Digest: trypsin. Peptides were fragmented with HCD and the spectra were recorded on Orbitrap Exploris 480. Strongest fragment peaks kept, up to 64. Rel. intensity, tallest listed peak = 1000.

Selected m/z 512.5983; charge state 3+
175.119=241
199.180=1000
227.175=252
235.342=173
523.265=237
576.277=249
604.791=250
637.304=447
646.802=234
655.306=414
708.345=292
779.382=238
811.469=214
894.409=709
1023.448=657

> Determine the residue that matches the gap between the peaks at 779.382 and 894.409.
For a gap of 115.027, the match is aspartate (D), with residue mass 115.027.

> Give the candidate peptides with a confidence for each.
LITGKEDAANNYAR 0.99

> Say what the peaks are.
  175.119 y1
  199.180 a2
  227.175 b2
  523.265 y4
  576.277 y10²⁺
  604.791 y11²⁺
  637.304 y5
  646.802 y12-NH3²⁺
  655.306 y12²⁺
  708.345 y6
  779.382 y7
  894.409 y8
  1023.448 y9